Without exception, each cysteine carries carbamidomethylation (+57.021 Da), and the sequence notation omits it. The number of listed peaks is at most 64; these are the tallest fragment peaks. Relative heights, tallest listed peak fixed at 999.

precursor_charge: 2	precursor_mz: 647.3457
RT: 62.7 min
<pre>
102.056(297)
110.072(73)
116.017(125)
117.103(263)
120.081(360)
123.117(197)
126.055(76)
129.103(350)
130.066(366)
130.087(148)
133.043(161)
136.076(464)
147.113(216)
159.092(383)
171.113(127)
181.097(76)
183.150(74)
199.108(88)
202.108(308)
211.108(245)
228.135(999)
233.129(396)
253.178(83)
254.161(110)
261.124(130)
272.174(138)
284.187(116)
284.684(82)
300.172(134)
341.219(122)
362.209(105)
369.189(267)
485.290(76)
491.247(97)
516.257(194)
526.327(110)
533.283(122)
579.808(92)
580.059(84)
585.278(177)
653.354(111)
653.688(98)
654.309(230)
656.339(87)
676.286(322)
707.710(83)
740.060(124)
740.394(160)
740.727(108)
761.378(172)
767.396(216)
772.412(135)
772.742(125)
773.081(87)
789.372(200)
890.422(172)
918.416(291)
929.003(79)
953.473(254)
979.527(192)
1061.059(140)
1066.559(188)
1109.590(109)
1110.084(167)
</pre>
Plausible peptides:
- VQIWLYENTK	99%
PTMs: none
Theoretical neutral mass: 1292.6765 Da
Precursor mass error: +0.3 ppm
Explained intensity: 35%
Bonds covered: 6 of 9
Taxon: Ectocarpus siliculosus
Order not shown by the fragments: V1-Q2, E7-T9
Fragment matches:
228.135	b2
136.076	immonium Y
159.092	immonium W
129.103	y1-18
102.056	immonium E
953.473	y7
211.108	b2-17
654.309	y5
767.396	y6
147.113	y1
1066.559	y8
130.087	y1-17
341.219	b3
491.247	y4

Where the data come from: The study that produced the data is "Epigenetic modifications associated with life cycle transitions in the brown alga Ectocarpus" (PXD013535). Taxon: Ectocarpus siliculosus. Experimental condition: strain: Ec32; material: histones from isolated nuclei; extract: acid-extracted histones, SDS-PAGE gel band, protease digest. Proteolysis: trypsin. MS2 spectra: HCD, acquired on Q Exactive HF-X.